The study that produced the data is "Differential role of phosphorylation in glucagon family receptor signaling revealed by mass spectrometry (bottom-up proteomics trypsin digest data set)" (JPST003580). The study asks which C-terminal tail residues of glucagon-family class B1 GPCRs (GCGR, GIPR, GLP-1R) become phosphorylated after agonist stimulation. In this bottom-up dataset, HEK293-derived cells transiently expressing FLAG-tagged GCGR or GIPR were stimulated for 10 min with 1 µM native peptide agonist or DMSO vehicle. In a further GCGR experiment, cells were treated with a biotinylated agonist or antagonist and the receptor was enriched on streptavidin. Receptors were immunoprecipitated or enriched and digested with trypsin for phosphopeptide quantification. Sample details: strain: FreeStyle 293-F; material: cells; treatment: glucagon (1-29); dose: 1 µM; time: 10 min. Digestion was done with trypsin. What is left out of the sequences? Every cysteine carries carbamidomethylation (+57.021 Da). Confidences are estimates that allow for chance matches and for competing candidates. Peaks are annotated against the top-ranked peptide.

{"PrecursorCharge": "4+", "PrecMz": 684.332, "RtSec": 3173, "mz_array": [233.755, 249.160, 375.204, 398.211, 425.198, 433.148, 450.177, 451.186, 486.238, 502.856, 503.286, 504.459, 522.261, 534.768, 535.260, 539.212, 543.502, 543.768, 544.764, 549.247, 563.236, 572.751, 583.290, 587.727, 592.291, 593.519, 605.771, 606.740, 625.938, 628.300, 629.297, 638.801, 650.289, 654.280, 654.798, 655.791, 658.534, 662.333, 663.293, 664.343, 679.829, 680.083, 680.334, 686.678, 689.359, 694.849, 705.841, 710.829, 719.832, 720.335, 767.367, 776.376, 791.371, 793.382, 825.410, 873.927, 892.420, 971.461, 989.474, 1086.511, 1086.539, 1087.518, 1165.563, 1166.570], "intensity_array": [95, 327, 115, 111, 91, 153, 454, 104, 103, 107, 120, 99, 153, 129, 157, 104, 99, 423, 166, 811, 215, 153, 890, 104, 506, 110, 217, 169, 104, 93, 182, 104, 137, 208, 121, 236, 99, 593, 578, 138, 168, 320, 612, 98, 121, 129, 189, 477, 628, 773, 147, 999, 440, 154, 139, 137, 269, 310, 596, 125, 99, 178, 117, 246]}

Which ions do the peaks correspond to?
b13^2 = 776.376, y10-H2O^2 = 583.290, y4 = 549.247, b12^2 isotope = 720.335, b12^2 = 719.832, p-NH3^4 isotope = 680.334, y8 = 989.474, y5 = 662.333, b11^2 = 663.293, y10^2 = 592.291, b12-H2O^2 = 710.829, y3 = 450.177, y6 = 791.371, y9^2 = 543.768, a2 = 249.160, p-NH3^4 = 680.083, y8-H2O = 971.461, y7 = 892.420, y10-NH3 = 1166.570, b9^2 = 563.236, b11-H2O^2 = 654.280, p-H2O^4 = 679.829, y9-NH3^2 = 535.260, y3-NH3 = 433.148, internal PPPTE = 522.261, b13-H2O^2 = 767.367, y9-H2O^2 = 534.768, y10-H2O = 1165.563, y8-H2O^2 = 486.238

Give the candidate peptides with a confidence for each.
LYGDQCHHNLSLLPPPTELVCN(deam)R
Confidence: 99%
Also possible: none in contention

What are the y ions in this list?
y3, y4, y5, y6, y7, y8, y9 and y10.

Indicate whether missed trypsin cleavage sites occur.
No.

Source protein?
Glucagon receptor (GCGR, P47871), residues 38 to 60.